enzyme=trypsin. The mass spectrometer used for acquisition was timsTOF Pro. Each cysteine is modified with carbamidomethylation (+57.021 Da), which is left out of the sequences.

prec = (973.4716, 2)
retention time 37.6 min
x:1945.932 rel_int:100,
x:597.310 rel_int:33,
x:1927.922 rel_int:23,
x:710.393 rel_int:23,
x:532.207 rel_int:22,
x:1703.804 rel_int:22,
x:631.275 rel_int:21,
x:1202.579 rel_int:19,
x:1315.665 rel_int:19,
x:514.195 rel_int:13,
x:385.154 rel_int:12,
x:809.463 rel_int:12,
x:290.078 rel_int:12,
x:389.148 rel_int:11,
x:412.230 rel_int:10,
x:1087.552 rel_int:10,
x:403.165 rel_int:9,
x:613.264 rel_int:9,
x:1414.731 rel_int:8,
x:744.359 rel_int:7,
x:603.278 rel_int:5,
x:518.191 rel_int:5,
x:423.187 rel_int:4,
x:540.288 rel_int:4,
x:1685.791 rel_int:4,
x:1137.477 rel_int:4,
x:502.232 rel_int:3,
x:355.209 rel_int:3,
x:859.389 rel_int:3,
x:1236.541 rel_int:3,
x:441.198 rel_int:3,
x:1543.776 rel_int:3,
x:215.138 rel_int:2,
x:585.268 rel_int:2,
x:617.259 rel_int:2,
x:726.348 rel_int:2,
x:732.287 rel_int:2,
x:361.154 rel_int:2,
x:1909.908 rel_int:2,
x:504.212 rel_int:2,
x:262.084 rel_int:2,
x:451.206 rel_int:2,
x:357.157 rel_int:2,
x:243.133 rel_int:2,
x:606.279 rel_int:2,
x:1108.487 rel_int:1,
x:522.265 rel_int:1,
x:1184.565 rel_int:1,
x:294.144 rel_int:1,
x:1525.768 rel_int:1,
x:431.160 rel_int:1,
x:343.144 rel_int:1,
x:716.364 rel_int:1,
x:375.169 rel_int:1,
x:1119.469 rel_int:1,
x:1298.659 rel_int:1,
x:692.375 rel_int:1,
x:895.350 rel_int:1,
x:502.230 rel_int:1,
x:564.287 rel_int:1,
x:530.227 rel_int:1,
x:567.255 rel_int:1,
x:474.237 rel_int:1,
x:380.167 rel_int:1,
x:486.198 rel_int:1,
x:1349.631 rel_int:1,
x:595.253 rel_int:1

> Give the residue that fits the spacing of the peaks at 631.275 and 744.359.
Delta = 113.084; match: leucine or isoleucine (L/I) (residue mass 113.084).

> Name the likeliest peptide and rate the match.
EICEVLDDYVIGQGHAK
Assignment confidence: near certain
Alternative assignments: none close

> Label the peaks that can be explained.
215.14,a(2)
243.13,b(2)
262.08,internal CE-28
290.08,internal CE
355.21,y(3)
375.17,a(3)
380.17,internal GQGH
385.15,b(3)-18
389.15,internal CEV
403.17,b(3)
412.23,y(4)
502.23,internal ICEV
504.21,a(4)
514.20,b(4)-18
532.21,b(4)
540.29,y(5)
597.31,y(6)
603.28,a(5)
613.26,b(5)-18
631.28,b(5)
710.39,y(7)
716.36,a(6)
726.35,b(6)-18
744.36,b(6)
809.46,y(8)
859.39,b(7)
1087.55,y(10)
1119.47,b(9)-18
1137.48,b(9)
1184.57,y(11)-18
1202.58,y(11)
1236.54,b(10)
1315.67,y(12)
1349.63,b(11)
1414.73,y(13)
1525.77,y(14)-18
1543.78,y(14)
1685.79,y(15)-18
1703.80,y(15)
1945.93,precursor

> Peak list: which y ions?
y3, y4, y5, y6, y7, y8, y10, y11, y12, y13, y14 and y15.

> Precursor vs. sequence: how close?
The mass error is +1.8 ppm, as the calculated m/z is 973.4698.

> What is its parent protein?
ATP-dependent Clp protease ATP-binding subunit ClpX (clpX, B8GX14), residues 68 to 84.

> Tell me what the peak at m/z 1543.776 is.
The m/z 1543.776 peak is y(14), meaning the last 14 residues (EVLDDYVIGQGHAK), charge 1+.